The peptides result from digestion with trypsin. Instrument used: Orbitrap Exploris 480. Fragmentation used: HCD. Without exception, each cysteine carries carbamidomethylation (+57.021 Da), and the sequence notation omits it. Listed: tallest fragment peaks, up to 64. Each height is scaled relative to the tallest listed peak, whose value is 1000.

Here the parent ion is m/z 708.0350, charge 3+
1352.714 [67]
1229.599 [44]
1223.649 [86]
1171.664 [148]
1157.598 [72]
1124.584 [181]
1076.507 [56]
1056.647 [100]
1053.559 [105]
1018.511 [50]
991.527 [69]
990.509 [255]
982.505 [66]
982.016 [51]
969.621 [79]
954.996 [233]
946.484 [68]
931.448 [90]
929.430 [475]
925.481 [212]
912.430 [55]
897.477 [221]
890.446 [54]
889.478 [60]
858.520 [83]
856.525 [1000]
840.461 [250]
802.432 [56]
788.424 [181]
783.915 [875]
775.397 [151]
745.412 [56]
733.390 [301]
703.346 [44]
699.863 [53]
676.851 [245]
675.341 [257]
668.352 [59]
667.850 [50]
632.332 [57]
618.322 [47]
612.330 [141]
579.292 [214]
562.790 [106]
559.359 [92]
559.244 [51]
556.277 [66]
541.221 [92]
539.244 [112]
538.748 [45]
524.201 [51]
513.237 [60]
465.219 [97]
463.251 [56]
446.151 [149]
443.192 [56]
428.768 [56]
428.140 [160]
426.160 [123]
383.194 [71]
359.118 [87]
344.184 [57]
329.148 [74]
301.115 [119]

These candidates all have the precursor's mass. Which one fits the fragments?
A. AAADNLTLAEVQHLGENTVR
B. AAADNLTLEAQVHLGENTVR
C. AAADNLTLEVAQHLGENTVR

C. Matched ions (b and y): 18 for A, 19 for B and 22 for C.

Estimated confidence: 99%
Ions assigned:
301.115 → internal-ADN
329.148 → b4
344.184 → internal-TLE
426.160 → b5-NH3
443.192 → b5
463.251 → y8++
539.244 → b6-NH3
556.277 → b6
562.790 → y10++
612.330 → y11++
618.322 → y5
667.850 → b13++
668.352 → b13++ isotope
675.341 → y6
676.851 → y12++
733.390 → y13++
775.397 → y14-NH3++
783.915 → y14++
788.424 → y7
840.461 → y15++
897.477 → y16++
925.481 → y8
946.484 → y17-NH3++
954.996 → y17++
982.016 → y18-NH3++
990.509 → y18++
1053.559 → y9
1124.584 → y10
1223.649 → y11
1352.714 → y12